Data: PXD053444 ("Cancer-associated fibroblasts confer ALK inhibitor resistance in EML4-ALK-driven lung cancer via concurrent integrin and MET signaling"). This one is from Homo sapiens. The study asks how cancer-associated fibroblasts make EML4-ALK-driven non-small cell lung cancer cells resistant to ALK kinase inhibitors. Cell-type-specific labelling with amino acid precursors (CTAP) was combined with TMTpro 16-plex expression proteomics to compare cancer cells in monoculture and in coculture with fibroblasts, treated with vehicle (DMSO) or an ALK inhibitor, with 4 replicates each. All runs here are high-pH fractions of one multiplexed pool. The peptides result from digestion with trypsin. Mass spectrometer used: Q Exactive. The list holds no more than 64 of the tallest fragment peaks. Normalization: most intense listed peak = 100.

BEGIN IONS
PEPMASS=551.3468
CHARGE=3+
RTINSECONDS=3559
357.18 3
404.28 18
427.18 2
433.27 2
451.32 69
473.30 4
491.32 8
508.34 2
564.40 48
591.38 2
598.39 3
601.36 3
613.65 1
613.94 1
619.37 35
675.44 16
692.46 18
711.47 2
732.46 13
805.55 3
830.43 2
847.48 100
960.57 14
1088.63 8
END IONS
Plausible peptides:
#1 [+304.2071]-VSQLDIQIK[+304.2071] - 99%
Precursor error: +1.2 ppm | Backbone bonds with an ion: 8 of 8 | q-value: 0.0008 | Precursor neutral mass: 1651.019 Da | Stretches of unproven order: none
Explained peaks:
357.18 → internal-QLD
404.28 → b1+
451.32 → y1+
473.30 → b2-H2O+
491.32 → b2+
564.40 → y2+
591.38 → a3+
601.36 → b3-H2O+
619.37 → b3+
675.44 → y3-NH3+
692.46 → y3+
732.46 → b4+
805.55 → y4+
847.48 → b5+
960.57 → b6+
1088.63 → b7+